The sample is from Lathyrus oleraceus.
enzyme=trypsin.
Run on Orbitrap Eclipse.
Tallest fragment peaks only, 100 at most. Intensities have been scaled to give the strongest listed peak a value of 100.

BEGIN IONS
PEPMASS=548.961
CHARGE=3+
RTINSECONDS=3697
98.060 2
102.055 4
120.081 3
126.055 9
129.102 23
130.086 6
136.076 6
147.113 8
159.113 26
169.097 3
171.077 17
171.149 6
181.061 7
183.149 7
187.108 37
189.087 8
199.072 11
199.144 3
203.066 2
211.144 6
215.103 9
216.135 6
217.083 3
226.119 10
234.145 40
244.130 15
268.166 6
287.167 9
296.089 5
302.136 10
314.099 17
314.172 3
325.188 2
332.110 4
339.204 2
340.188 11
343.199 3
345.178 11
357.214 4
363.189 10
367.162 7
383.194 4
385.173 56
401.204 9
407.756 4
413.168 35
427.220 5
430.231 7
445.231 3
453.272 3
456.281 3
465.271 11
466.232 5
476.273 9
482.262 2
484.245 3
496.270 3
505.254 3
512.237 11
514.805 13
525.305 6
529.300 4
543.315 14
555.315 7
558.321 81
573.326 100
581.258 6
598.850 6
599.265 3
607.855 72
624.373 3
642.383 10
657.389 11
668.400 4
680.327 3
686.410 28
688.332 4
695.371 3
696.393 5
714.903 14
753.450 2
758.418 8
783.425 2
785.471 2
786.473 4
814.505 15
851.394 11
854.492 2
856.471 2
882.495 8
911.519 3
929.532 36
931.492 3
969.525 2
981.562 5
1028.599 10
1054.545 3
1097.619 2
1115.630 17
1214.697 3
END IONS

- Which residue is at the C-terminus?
  K, that is, lysine.

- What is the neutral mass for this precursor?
  1643.861 Da, found by subtracting 1.00728 from the m/z and multiplying the difference by 3.

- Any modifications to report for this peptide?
  The answer is no.

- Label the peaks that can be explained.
  102.055 (a1), 129.102 (y1-H2O), 130.086 (y1-NH3), 147.113 (y1), 159.113 (internal VS-CO), 169.097 (internal VS-H2O), 171.149 (internal VV-CO), 183.149 (internal LP-CO), 187.108 (internal VS), 189.087 (a2), 199.072 (b2-H2O), 199.144 (internal VV), 203.066 (internal SD), 211.144 (internal LP), 215.103 (internal DV), 216.135 (y2-H2O), 217.083 (b2), 234.145 (y2), 244.130 (internal DK), 287.167 (y5++), 302.136 (internal SDV), 314.099 (b3-H2O), 314.172 (internal DVV), 332.110 (b3), 340.188 (internal PLE), 343.199 (internal VDK), 345.178 (y3-H2O), 357.214 (internal DKL), 363.189 (y3), 401.204 (internal SDVV), 407.756 (y7++), 413.168 (b4-H2O), 427.220 (internal PLES), 430.231 (internal SVDK), 453.272 (internal LPLE), 456.281 (internal VDKL), 465.271 (y8++), 476.273 (y4), 512.237 (b5-H2O), 514.805 (y9++), 555.315 (y5-H2O), 558.321 (y10++), 573.326 (y5), 598.850 (y11-H2O++), 599.265 (b6-H2O), 607.855 (y11++), 657.389 (y12++), 668.400 (y6-H2O), 686.410 (y6), 714.903 (y13++), 758.418 (y14++), 814.505 (y7), 911.519 (y8-H2O), 929.532 (y8), 1028.599 (y9), 1054.545 (b10-H2O), 1097.619 (y10-H2O), 1115.630 (y10), 1214.697 (y11)

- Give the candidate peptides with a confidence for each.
  1. ESDVVSVDKLPLESK - 99%

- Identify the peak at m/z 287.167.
  m/z 287.167 = y5++; the last 5 residues (PLESK), charge 2+.

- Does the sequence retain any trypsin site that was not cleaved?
  1 missed: after K9.

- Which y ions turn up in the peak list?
  y1, y2, y3, y4, y5, y6, y7, y8, y9, y10, y11, y12, y13 and y14.